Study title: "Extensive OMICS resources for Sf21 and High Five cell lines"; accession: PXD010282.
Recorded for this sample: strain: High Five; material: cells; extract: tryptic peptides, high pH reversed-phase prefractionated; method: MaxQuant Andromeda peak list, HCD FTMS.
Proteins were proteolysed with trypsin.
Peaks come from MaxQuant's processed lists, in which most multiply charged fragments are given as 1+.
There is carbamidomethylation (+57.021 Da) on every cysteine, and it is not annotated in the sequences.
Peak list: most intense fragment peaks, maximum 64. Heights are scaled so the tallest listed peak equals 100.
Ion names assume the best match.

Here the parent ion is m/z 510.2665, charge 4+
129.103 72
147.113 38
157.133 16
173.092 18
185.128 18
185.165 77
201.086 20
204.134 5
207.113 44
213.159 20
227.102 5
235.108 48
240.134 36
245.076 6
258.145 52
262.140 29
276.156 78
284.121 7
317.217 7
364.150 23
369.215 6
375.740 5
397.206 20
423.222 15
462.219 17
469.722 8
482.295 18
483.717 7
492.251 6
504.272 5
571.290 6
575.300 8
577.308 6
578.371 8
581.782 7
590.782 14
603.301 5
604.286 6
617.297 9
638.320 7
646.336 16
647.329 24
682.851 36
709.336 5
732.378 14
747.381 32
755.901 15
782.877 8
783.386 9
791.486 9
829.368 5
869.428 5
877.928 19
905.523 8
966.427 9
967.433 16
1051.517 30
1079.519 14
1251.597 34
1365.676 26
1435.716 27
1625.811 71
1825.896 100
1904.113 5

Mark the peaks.
262.140 = y2 +KD, 462.219 = y4 +AE, 575.300 = y5 +I, 646.336 = y6 +A, 747.381 = y7 +T, 755.901 = y13++, 504.272 = y13+++, 1625.811 = y14 +N(deam), 877.928 = y15++ +E, 1825.896 = y16 +A, 213.159 = b2 +VL, 732.378 = b13++, 682.851 = y12-NH3++, 869.428 = y15-NH3++, 185.165 = a2

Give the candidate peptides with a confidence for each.
1. VLAEN(deam)EIDRHLTAIAEKD - good, 95%

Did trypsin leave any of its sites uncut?
Total missed: 2 (after R9 and K17).

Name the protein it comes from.
Proteasome subunit alpha type (LOC113498313, A0A7E5W0F4, Trichoplusia ni), residues 229 to 246.

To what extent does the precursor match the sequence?
The expected m/z is 510.2667, making the error -0.5 ppm.

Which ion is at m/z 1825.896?
At m/z 1825.896 the ion is y16, which denotes the last 16 residues (AENEIDRHLTAIAEKD), charge 1+.